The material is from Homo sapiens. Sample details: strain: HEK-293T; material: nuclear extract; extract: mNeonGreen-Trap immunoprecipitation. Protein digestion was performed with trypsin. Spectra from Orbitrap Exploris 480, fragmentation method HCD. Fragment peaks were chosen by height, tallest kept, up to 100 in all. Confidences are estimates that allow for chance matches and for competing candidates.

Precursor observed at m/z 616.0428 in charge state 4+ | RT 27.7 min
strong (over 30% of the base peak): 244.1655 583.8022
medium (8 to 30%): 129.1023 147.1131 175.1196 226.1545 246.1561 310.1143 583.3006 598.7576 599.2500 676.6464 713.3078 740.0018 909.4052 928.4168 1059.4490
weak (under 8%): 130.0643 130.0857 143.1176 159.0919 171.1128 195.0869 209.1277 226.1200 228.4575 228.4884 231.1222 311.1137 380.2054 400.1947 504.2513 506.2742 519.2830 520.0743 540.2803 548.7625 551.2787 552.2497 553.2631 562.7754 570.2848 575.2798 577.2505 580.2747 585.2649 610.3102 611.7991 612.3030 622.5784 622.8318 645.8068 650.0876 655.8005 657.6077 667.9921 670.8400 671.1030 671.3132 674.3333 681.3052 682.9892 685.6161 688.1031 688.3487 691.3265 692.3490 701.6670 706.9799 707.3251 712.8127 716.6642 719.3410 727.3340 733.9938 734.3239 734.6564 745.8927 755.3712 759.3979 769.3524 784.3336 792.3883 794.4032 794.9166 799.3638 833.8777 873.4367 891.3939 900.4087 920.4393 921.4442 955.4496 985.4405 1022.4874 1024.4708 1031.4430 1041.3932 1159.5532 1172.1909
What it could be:
  VANDRDQEMHIDLENKHGDPK	0.99
PTMs: none | Elemental formula: C101H161N33O37S | Share of listed intensity explained: 40% | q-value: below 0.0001 | From protein: Pre-mRNA-splicing factor CWC22 homolog (CWC22, Q9HCG8) | Stretches of unproven order: V1-A2, N3-D6, I11-D12, N15-K16, H17-G18
Peak labels: y(1)-H2O+ = 129.1023, y(1)-NH3+ = 130.0857, a(2)+ = 143.1176, y(1)+ = 147.1131, b(2)+ = 171.1128, y(2)-H2O+ = 226.1545, y(2)+ = 244.1655, internal HGD = 310.1143, internal NKH = 380.2054, b(7)++ = 400.1947, y(5)+ = 553.2631, b(10)++ = 598.7576, b(6)+ = 671.3132, b(18)+++ = 701.6670, b(12)++ = 712.8127, b(12)++ M+1 = 713.3078, b(19)+++ = 740.0018, b(13)++ = 769.3524, b(7)+ = 799.3638, b(14)++ = 833.8777, b(8)+ = 928.4168, y(17)-H2O++ = 1022.4874, b(9)+ = 1059.4490